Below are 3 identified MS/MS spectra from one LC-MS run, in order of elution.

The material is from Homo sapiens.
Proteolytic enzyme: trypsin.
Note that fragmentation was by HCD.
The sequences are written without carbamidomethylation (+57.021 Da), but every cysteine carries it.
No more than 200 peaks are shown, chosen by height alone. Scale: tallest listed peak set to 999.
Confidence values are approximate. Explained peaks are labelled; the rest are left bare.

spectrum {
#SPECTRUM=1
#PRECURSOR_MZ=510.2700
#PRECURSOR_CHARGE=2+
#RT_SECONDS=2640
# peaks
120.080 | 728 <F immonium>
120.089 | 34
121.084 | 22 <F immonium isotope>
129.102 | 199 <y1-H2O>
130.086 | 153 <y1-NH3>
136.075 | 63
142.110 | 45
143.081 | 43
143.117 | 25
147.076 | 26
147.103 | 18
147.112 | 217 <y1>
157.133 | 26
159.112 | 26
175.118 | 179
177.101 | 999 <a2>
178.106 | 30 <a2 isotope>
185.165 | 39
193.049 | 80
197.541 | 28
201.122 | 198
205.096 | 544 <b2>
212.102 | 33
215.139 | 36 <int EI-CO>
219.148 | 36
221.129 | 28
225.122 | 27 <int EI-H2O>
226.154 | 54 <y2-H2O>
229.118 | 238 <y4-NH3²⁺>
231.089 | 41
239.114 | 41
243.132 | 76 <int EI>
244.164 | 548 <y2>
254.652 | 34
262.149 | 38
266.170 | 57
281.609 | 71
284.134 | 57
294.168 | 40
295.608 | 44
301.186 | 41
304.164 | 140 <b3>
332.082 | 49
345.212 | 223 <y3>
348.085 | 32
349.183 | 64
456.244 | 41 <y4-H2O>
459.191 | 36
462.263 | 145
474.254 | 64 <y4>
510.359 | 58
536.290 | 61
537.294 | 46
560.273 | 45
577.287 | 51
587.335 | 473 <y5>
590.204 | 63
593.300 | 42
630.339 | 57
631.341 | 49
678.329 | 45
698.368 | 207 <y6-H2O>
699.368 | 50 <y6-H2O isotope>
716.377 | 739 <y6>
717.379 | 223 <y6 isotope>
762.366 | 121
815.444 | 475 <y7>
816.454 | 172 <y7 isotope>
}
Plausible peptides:
  GFVEIQ[+0.9840]TPK (0.99)
Modifications: deamidation on Q6 | Molecular formula: C47H74N10O15 | Protein's organism: Homo sapiens

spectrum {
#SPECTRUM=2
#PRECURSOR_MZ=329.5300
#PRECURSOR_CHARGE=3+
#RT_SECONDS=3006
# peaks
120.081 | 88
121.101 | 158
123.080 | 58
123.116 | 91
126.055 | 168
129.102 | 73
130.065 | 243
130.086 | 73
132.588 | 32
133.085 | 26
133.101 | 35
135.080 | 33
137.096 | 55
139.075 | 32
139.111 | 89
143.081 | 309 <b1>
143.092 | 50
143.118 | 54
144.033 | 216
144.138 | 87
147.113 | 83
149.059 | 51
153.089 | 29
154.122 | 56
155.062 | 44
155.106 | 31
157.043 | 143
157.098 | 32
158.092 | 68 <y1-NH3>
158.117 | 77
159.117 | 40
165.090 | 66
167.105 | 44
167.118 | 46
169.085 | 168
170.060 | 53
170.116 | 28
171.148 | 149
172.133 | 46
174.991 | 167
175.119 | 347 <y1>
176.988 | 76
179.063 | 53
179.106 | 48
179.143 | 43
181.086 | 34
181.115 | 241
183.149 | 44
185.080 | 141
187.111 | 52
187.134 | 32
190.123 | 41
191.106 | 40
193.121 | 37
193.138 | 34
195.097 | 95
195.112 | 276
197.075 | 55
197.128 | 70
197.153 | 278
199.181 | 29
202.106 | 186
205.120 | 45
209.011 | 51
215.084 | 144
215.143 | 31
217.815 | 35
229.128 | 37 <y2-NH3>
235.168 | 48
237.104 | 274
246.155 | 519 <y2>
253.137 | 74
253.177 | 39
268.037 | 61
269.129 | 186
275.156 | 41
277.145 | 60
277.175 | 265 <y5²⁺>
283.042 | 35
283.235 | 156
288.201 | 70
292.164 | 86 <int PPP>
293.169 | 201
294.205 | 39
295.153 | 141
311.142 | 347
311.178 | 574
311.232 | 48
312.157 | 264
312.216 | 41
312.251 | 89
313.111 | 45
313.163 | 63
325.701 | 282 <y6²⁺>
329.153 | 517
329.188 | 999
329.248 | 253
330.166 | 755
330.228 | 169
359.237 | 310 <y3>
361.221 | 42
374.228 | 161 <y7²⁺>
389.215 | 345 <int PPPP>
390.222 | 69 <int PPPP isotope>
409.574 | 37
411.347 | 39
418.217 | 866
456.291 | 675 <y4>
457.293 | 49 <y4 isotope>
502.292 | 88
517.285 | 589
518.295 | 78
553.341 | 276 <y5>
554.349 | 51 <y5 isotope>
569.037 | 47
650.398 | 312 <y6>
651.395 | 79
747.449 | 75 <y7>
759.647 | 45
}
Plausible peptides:
  [+43.0058]-VPPPPPIAR (0.99)
Modifications: carbamylation on the N-terminus | Molecular formula: C46H75N13O11 | Protein's organism: Homo sapiens

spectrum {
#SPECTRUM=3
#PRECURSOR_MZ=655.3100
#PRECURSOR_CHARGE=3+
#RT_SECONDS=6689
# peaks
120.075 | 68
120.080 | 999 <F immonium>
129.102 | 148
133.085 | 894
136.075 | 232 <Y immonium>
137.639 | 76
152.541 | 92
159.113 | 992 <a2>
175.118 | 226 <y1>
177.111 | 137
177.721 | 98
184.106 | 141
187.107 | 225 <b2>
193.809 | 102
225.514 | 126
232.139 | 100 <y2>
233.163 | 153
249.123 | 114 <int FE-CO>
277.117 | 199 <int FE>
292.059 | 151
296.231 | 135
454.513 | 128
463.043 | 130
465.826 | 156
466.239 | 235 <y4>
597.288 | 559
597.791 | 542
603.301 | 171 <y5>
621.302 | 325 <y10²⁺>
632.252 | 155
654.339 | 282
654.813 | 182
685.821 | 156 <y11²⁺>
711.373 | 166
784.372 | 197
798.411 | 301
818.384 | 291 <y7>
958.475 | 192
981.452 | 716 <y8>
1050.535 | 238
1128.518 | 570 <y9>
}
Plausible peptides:
  SVQMFELFYSQHFSGR with an M+1 precursor (0.90)
Modifications: none | Molecular formula: C90H127N23O25S | Protein's organism: Homo sapiens